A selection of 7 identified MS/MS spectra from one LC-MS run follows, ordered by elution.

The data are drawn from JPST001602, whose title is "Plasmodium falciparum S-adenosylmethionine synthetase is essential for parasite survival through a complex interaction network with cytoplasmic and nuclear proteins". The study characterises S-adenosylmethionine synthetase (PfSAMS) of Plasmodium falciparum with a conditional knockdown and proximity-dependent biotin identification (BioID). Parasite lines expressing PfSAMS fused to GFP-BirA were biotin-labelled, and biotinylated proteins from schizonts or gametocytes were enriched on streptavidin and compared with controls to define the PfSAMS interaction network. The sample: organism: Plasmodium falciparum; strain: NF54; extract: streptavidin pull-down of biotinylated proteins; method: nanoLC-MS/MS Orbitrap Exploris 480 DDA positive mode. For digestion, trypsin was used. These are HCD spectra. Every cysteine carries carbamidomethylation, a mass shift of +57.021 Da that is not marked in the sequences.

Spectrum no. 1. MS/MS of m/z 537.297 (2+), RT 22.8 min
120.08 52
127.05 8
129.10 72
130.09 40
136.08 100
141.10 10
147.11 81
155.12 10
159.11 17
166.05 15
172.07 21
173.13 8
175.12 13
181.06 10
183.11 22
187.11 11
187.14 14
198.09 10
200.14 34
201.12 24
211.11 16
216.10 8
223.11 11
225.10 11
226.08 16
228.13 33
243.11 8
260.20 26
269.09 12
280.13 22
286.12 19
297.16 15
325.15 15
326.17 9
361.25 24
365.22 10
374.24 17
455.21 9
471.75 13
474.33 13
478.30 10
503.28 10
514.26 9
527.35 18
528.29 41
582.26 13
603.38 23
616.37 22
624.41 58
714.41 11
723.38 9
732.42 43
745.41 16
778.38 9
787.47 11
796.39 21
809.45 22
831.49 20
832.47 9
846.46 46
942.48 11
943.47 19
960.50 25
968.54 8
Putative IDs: {"INTELENIK": 0.99}
Modifications: none
Formula: C46H80N12O17
Explained intensity: 40%
Bond coverage: 8 of 8
Observed mass: 1072.579 Da
Annotated peaks: y(1)-H2O 129.10, y(1)-NH3 130.09, y(1) 147.11, a(2) 200.14, b(2)-NH3 211.11, b(2) 228.13, y(2) 260.20, y(3) 374.24, y(8)-H2O++ 471.75, y(4) 503.28, precursor-H2O++ 528.29, y(5) 616.37, y(6) 745.41, b(7)-H2O 796.39, y(7) 846.46, y(8)-H2O 942.48, y(8)-NH3 943.47, y(8) 960.50
Probably mixed in: QNVEEITIK, 2+, precursor 537.30. Ions: b(2) 243.11, y(3) 361.25, y(4) 474.33, y(5) 603.38, y(6) 732.42, y(7) 831.49

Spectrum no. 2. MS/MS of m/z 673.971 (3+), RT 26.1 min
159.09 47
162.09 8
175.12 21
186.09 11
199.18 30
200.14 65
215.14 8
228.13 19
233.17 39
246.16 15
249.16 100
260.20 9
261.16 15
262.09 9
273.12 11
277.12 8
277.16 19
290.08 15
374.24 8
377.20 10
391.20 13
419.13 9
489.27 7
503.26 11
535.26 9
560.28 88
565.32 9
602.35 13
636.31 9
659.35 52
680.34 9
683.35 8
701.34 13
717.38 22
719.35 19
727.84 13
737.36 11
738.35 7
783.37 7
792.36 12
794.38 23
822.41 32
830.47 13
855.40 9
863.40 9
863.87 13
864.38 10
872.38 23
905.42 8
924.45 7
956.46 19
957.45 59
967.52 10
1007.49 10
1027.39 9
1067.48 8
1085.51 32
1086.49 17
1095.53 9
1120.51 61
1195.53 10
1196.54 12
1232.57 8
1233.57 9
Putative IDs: {"YLCEENDEHIDIDNIK": 0.99}
Modifications: only the fixed ones
Formula: C85H130N22O33S
Explained intensity: 23%
Bond coverage: 10 of 15
Observed mass: 2018.891 Da
Annotated peaks: a(2) 249.16, y(2) 260.20, b(2) 277.16, y(3) 374.24, CEE internal 419.13, y(4) 489.27, y(5) 602.35, y(6) 717.38, y(12)++ 727.84, y(13)-H2O++ 783.37, y(13)++ 792.36, y(7) 830.47, y(14)-NH3++ 863.87, y(14)++ 872.38, y(8) 967.52
Probably mixed in: NLYYNDNYLR, 2+, precursor 674.32. Ions: y(1) 175.12, b(2) 228.13, b(3) 391.20, y(5) 680.34, y(6) 794.38, y(7) 957.45, y(8) 1120.51

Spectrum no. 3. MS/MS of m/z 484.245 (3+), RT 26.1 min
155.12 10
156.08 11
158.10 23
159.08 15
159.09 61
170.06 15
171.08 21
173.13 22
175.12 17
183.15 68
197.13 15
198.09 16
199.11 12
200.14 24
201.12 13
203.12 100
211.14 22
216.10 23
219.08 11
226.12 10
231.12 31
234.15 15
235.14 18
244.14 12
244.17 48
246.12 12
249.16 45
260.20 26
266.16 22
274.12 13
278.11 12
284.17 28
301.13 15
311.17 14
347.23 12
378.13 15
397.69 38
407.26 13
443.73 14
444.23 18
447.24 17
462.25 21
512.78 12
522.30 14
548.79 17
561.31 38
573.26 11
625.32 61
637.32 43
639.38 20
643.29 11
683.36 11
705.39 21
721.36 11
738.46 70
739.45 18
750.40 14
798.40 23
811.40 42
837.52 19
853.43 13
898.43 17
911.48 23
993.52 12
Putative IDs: {"TNDKNQIDDFLK": 0.90}
Modifications: none
Formula: C62H99N17O23
Explained intensity: 11%
Bond coverage: 7 of 11
Observed mass: 1449.713 Da
Annotated peaks: b(2)-H2O 198.09, b(2) 216.10, y(2) 260.20, y(3) 407.26, y(4) 522.30, b(5) 573.26, y(5) 637.32, y(6) 750.40

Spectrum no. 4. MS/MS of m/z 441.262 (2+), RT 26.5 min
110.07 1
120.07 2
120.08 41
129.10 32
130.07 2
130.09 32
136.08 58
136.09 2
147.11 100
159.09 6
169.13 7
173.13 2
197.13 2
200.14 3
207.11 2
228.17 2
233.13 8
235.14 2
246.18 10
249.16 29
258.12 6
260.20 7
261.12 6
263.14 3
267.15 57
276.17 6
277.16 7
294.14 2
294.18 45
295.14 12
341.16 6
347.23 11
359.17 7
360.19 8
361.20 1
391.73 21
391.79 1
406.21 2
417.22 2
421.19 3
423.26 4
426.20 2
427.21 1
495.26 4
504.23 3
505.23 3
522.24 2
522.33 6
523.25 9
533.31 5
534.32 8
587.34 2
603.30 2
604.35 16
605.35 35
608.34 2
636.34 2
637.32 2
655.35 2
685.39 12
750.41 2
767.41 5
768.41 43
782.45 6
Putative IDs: {"VPYVYIK": 0.99}
Modifications: none
Formula: C45H68N8O10
Explained intensity: 39%
Bond coverage: 6 of 6
Observed mass: 880.509 Da
Annotated peaks: y(1)-H2O 129.10, y(1)-NH3 130.09, Imm-Y 136.08, y(1) 147.11, a(2) 169.13, b(2) 197.13, y(2) 260.20, y(6)++ 391.73, y(3) 423.26, YVY internal 426.20, y(4) 522.33, PYVYI internal 636.34, y(5) 685.39, y(6) 782.45
Probably mixed in: IYAWTVK, 2+, precursor 440.75. Ions: y(2) 246.18, b(2) 277.16, y(3) 347.23, y(4) 533.31, y(5) 604.35, y(6) 767.41

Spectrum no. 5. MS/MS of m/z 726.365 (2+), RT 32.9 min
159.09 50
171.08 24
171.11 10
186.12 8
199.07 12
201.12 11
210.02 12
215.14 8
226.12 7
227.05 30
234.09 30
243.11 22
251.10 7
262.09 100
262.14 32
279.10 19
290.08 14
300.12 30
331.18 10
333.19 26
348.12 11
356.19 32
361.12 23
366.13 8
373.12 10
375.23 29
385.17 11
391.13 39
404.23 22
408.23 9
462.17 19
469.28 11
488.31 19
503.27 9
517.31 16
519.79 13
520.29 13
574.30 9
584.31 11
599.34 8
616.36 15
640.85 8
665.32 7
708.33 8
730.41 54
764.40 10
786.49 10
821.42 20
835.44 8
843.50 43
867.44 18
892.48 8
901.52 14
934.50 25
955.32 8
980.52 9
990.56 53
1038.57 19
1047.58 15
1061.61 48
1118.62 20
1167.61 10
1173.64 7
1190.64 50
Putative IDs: {"TCEAFINQIIDK": 0.99}
Modifications: only the fixed ones
Formula: C63H102N16O21S
Explained intensity: 50%
Bond coverage: 8 of 11
Observed mass: 1450.715 Da
Annotated peaks: a(2) 234.09, NQ internal 243.11, b(2) 262.09, y(2) 262.14, CE internal 290.08, INQ internal 356.19, CEA internal 361.12, b(3)-H2O 373.12, y(3) 375.23, b(3) 391.13, b(4) 462.17, INQI internal 469.28, y(4) 488.31, y(5)-NH3 599.34, y(6) 730.41, y(7) 843.50, y(8) 990.56, y(9) 1061.61, y(10) 1190.64

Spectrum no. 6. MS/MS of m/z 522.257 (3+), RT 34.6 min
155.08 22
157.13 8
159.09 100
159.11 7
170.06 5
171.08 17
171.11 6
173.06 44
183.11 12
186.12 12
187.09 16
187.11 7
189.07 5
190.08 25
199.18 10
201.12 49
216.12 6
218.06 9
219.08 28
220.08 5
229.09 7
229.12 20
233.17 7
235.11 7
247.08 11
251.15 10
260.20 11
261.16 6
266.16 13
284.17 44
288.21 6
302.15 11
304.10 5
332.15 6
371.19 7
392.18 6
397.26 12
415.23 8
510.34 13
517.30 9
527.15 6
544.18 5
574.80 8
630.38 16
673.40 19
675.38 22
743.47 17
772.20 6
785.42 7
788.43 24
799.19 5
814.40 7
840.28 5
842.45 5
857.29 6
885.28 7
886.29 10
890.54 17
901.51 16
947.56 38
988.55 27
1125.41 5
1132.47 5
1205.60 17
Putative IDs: {"IDMGCSLDYLLHK": 0.99}
Modifications: only the fixed ones
Formula: C68H109N17O21S2
Explained intensity: 29%
Bond coverage: 9 of 12
Observed mass: 1563.749 Da
Annotated peaks: a(2) 201.12, b(2) 229.12, y(2)-H2O 266.16, y(2) 284.17, DMG internal 304.10, LDY internal 392.18, y(3) 397.26, y(4) 510.34, y(5) 673.40, y(6) 788.43, y(7) 901.51, y(8) 988.55, y(10) 1205.60

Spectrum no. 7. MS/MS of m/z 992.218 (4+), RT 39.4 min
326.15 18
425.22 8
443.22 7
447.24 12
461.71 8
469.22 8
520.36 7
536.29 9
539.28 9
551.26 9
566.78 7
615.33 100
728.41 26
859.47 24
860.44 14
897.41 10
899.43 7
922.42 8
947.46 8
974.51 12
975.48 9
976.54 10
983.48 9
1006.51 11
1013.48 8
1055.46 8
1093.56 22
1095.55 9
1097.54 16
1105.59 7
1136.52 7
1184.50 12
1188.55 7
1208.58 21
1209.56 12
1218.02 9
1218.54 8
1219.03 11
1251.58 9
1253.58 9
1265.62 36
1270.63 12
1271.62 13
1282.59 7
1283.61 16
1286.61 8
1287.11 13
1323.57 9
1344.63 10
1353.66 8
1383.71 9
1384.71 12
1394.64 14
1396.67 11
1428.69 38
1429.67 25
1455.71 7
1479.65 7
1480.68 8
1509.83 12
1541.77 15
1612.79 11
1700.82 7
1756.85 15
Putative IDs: {"PIPNNPGAGENAFDPVFVKDDDGYDLDSFMIPAHYK": 0.90}
Modifications: none
Formula: C180H257N43O57S
Explained intensity: 35%
Bond coverage: 10 of 35
Observed mass: 3964.843 Da
Annotated peaks: PNN internal 326.15, y(3) 447.24, PAHY internal 469.22, b(5) 536.29, PNNPGA internal 551.26, y(5) 615.33, y(6) 728.41, b(10) 947.46, y(8) 1006.51, y(9) 1093.56, y(20)++ 1188.55, y(10) 1208.58, y(22)++ 1286.61, y(22)++ 13C 1287.11, b(14) 1394.64, b(28)++ 1480.68